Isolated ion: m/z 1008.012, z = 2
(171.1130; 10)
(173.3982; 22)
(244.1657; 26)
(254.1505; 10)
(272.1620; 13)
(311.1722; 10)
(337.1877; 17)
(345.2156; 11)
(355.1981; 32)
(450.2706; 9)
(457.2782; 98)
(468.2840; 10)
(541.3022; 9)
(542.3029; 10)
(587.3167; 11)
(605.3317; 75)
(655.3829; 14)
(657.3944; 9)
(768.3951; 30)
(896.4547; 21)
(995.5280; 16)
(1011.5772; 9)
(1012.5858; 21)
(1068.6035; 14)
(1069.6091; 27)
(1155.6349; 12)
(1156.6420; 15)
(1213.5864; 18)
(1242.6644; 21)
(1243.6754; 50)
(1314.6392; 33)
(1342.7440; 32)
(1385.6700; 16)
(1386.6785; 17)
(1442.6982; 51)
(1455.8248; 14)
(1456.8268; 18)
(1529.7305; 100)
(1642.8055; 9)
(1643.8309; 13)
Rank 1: GLTTLSGATW[+31.9898]VQYPYTPK
Posterior probability: 90%
Explained intensity: 53%; Bonds covered: 14 of 17; From protein: Lipoprotein LprG (FEAC_11590, A0A0D8FUR9); Protein positions: 128-145; Organism: Ferrimicrobium acidiphilum; Measured neutral mass: 2014.009 Da; Order not shown by the fragments: G1-L2, P14-Y15, P17-K18
Assigned peaks: 1529.7305 is y13; 605.3317 is y5; 1442.6982 is y12; 1314.6392 is y10; 355.1981 is b4-H2O; 768.3951 is y6; 244.1657 is y2; 896.4547 is y7; 1213.5864 is y9; 1386.6785 is y11+i; 1385.6700 is y11; 995.5280 is y8; 272.1620 is b3; 587.3167 is y5-H2O; 345.2156 is y3; 254.1505 is b3-H2O; 171.1130 is b2; 468.2840 is b5-H2O; 1642.8055 is y14

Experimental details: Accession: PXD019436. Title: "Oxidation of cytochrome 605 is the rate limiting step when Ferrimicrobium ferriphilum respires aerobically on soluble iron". Derived from Ferrimicrobium acidiphilum DSM 19497. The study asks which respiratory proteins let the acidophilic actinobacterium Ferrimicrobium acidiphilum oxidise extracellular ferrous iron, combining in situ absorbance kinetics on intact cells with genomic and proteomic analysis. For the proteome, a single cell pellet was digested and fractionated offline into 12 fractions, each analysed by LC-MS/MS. The peptides result from digestion with trypsin. The fragmentation method was HCD, and the measurements were made on Orbitrap Fusion.